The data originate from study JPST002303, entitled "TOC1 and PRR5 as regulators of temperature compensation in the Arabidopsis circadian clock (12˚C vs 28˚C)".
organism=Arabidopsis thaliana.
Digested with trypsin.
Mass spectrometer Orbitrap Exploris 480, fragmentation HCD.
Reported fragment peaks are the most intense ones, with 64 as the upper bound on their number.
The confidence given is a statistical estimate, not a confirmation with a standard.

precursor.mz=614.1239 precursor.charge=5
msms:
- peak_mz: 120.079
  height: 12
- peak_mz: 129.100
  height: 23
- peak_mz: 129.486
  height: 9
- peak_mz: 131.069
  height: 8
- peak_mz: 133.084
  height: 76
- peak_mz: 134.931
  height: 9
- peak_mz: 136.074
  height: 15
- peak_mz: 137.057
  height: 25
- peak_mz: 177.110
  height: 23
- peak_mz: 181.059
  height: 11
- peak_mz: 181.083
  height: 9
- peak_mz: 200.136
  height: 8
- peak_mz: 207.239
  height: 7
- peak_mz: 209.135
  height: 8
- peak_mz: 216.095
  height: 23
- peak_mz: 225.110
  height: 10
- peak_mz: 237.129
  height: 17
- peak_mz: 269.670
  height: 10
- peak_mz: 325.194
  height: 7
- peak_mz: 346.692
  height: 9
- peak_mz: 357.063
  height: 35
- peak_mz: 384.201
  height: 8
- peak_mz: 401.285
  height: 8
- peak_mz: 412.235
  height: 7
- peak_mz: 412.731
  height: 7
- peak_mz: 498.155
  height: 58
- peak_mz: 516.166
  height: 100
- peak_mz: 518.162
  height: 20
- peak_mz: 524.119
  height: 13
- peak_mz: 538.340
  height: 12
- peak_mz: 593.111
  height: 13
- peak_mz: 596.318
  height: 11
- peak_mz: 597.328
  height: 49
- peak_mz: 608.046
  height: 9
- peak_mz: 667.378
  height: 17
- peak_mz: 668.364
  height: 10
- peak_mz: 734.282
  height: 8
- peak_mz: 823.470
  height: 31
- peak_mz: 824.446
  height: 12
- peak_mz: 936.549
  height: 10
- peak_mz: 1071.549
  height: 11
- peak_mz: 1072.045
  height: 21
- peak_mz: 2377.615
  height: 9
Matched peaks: 401.29 y3, 538.34 y4, 269.67 y4++, 667.38 y5, 823.47 y7, 412.24 y7++, 936.55 y8, 1071.55 y19++, 216.10 b2, 120.08 immonium F, 1072.05 y19++ 13C
Proposed peptide: SQQVFVHVPTEIAAHEVEEIGVEHLLR, 90%
Elemental formula: C137H216N38O42 | Calculated monoisotopic mass: 3065.5934 Da | Matched intensity: 20% | Neutral mass: 3065.583 Da | Order not fixed by the main ion series: S1-Q2, Q3-V8, P9-E19, G21-V22, L25-R27